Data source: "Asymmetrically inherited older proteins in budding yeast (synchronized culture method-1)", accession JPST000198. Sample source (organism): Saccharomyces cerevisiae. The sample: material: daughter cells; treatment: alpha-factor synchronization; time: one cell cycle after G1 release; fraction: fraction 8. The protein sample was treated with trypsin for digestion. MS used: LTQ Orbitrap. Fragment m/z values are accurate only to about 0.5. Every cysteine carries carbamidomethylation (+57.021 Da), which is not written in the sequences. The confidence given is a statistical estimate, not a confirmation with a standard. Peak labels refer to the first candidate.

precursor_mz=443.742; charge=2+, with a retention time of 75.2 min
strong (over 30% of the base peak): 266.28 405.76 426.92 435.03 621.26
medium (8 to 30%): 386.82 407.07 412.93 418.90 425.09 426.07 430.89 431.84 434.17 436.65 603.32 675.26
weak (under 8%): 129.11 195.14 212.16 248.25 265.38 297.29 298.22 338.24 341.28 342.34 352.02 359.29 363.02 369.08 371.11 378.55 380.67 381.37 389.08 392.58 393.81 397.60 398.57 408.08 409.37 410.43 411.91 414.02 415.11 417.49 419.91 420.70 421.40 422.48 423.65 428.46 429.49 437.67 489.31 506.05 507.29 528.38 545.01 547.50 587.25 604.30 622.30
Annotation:
195.14	b2-NH3
212.16	b2
248.25	y2-H2O
266.28	y2
341.28	b3-H2O
359.29	b3
381.37	y3
386.82	y6^2+
435.03	precursor-H2O^2+
528.38	y4
603.32	b5-H2O
621.26	b5
622.30	b5 isotope
675.26	y5
Peptide call: NPFFDLK(+6)
Probability: 0.99
Runners-up: -
PTMs: a heavy SILAC label on K7; Calculated mass: 885.4692 Da; Matched intensity: 49%; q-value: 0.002; Source protein: ISWI chromatin-remodeling complex ATPase ISW1 (ISW1, P38144); Organism: Saccharomyces cerevisiae; Measured neutral mass: 885.469 Da